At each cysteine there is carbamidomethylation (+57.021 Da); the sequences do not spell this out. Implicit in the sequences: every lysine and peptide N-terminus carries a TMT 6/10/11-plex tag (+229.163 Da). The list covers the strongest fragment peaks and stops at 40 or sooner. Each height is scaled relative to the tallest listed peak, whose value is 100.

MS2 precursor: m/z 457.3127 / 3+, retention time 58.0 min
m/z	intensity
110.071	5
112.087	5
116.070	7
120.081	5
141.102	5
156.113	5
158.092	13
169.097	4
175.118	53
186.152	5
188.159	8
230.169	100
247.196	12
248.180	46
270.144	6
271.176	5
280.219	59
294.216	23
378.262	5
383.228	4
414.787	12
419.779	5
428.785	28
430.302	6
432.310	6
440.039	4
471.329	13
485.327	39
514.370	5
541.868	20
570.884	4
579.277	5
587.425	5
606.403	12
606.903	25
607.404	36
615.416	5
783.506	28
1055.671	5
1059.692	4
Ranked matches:
* KPATLLLR | firm, 99%
Mods: only the fixed ones | Intensity explained: 54% | Protein: Tapasin (Tapbp, Q9R233) | Organism: Mus musculus | Observed mass: 1368.916 Da | Stretches of unproven order: P2-A3
Ions assigned:
110.071	5	?
112.087	5	immonium R-NH3
116.070	7	?
120.081	5	?
141.102	5	?
156.113	5	?
158.092	13	y1-NH3
169.097	4	?
175.118	53	y1
186.152	5	?
188.159	8	?
230.169	100	tag ion
247.196	12	?
248.180	46	?
270.144	6	int(PAT)
271.176	5	y2-NH3
280.219	59	?
294.216	23	b1²⁺
378.262	5	b3²⁺
383.228	4	int(PATL)
414.787	12	?
419.779	5	b4-H2O²⁺
428.785	28	b4²⁺
430.302	6	?
432.310	6	?
440.039	4	?
471.329	13	?
485.327	39	b5²⁺
514.370	5	y4
541.868	20	b6²⁺
570.884	4	?
579.277	5	?
587.425	5	b1
606.403	12	?
606.903	25	?
607.404	36	?
615.416	5	y5
783.506	28	y7
1055.671	5	?
1059.692	4	?

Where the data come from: The sample material stems from Mus musculus. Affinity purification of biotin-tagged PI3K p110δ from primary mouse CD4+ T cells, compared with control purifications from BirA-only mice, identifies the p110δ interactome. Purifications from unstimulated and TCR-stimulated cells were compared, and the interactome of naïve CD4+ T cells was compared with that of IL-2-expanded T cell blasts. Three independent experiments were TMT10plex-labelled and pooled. Conditions of this sample: material: CD4+ T cell blasts; extract: streptavidin affinity purification; mixed: p110δ-AviTag vs control pull-down, unstimulated vs TCR-stimulated. Digestion of the proteins employed trypsin. Acquired on Q Exactive Plus with HCD.